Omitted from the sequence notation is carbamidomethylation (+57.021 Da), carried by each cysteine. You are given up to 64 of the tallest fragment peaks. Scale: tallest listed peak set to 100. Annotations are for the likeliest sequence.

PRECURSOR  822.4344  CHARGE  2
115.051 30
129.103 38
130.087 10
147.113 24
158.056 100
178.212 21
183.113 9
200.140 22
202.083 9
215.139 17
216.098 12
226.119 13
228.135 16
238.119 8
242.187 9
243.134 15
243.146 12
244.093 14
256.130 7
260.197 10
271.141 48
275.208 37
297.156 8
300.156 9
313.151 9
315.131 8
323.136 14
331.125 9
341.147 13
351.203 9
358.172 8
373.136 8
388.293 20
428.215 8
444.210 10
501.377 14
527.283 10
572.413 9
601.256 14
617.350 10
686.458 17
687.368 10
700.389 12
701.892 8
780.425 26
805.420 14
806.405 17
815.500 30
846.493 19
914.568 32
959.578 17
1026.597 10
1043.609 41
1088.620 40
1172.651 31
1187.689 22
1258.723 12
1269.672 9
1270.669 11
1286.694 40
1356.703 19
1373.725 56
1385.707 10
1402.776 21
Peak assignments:
- y1-H2O+, 129.103
- y1-NH3+, 130.087
- y1+, 147.113
- a2+, 243.134
- y2+, 275.208
- ENA internal, 315.131
- SNE internal, 331.125
- NEE internal, 373.136
- y3+, 388.293
- ENAL internal, 428.215
- LSNE internal, 444.210
- y4+, 501.377
- y5+, 572.413
- y6+, 686.458
- y12++, 687.368
- y7+, 815.500
- y8+, 914.568
- y9+, 1043.609
- y10+, 1172.651
- y11-NH3+, 1269.672
- y11-NH3+ isotope, 1270.669
- y11+, 1286.694
- y12-NH3+, 1356.703
- y12+, 1373.725
Putative IDs:
* [Acetyl]-N[Deamidated]LSNEEVENALIKK (65%)
* [Acetyl]-NLSNEEVENALIKK picked at isotope +1 (25%)
Either deamidation, or the instrument picked a heavier isotope.

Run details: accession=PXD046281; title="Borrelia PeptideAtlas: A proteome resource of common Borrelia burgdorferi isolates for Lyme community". This sample is of Borreliella burgdorferi origin. Conditions of this sample: run type: fraction series; strain: B31-5A4; extract: total proteome, high pH reversed-phase fractionation; fraction: fraction 11.